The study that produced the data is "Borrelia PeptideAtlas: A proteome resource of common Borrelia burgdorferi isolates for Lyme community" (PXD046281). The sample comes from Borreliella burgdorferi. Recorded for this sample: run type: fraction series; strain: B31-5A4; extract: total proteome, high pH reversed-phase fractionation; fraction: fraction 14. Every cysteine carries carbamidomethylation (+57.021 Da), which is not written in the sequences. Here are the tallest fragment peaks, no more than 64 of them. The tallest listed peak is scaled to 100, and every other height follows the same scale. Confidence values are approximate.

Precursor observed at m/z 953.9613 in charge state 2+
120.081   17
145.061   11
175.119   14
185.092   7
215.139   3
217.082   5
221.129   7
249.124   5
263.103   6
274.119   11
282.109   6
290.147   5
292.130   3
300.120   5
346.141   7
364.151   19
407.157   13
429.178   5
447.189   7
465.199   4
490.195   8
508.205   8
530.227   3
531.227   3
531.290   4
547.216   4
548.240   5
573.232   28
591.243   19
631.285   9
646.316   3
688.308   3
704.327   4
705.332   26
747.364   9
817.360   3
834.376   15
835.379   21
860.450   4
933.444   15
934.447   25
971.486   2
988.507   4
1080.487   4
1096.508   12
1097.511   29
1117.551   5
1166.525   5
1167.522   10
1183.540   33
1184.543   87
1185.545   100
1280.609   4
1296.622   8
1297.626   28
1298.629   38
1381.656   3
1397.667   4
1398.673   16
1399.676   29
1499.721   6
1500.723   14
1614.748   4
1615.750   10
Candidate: not identified
Measured neutral mass: 1905.908 Da